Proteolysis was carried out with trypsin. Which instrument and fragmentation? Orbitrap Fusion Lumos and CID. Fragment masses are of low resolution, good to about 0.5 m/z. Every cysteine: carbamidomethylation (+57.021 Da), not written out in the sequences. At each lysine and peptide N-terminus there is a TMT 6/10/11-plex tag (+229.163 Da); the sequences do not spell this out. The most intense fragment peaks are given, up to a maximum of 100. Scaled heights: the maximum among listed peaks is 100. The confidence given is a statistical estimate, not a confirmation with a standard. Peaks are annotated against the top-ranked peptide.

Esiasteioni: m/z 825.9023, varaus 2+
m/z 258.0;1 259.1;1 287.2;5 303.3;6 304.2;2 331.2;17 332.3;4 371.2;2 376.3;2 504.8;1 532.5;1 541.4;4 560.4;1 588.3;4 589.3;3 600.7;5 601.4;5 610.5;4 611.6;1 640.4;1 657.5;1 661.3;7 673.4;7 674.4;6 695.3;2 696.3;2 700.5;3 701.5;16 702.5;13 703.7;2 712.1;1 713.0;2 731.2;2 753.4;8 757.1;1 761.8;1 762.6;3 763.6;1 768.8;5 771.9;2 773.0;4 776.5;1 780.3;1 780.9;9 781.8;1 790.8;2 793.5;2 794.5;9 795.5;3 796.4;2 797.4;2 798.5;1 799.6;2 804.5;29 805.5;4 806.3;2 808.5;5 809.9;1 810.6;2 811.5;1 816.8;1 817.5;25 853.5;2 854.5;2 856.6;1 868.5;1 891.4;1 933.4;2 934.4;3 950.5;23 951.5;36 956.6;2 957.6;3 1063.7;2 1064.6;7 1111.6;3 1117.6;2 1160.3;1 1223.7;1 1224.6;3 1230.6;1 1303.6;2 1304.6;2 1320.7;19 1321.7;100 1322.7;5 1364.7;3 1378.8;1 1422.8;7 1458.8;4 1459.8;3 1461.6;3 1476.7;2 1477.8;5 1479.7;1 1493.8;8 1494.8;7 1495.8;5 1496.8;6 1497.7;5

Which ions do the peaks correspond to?
- 695.3: y5
- 950.5: y8 +PGT
- 1063.7: y9 +L
- 1320.7: y11 +PC
- 331.2: b1 +T
- 588.3: b3 +PC
- 701.5: b4 +L
- 933.4: y8-NH3
- 1458.8: b11-H2O
- 303.3: a1
- 673.4: a4
- 1459.8: b11-H2O 13C

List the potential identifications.
TPCLPGTCSCLR
Conf.: 0.99

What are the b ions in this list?
b1, b3 and b4.

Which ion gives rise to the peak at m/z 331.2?
Peak m/z 331.2 -> b1: the first residue (T), charge 1+.

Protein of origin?
Histone-lysine N-methyltransferase SETMAR (SETMAR, Q53H47), residues 80 to 91.